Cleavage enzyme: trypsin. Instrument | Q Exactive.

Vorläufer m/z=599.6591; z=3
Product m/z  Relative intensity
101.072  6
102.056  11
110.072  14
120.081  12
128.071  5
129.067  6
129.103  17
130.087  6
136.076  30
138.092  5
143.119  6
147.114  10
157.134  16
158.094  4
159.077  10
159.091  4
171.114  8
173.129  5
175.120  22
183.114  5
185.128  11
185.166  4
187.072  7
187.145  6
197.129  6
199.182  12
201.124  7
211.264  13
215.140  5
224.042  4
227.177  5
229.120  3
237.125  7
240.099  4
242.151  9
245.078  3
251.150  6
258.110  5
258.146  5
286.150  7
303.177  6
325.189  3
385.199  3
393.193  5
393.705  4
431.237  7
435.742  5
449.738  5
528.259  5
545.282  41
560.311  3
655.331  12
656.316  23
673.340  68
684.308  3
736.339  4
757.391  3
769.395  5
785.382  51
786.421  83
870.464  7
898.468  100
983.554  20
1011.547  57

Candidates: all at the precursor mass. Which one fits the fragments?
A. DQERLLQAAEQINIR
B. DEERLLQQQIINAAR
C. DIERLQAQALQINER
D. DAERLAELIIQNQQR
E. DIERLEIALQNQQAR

DAERLAELIIQNQQR, option D. Ion types: b and y; matched: 1 for A, 3 for B, 2 for C, 12 for D and 2 for E.

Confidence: almost certain
Marked peaks: 175.120 is y1, 303.177 is y2, 431.237 is y3, 545.282 is y4, 673.340 is y5, 786.421 is y6, 187.072 is b2, 785.382 is b7, 393.193 is b7++, 898.468 is b8, 449.738 is b8++, 1011.547 is b9, 158.094 is y1-NH3, 286.150 is y2-NH3, 528.259 is y4-NH3, 656.316 is y5-NH3, 769.395 is y6-NH3, 385.199 is y6-NH3++, 159.077 is a2, 757.391 is a7, 983.554 is a9, 157.134 is int(LA-CO), 185.128 is int(LA), 199.182 is int(LI-CO), 227.177 is int(LI), 242.151 is int(IQ), 101.072 is immonium Q, 102.056 is immonium E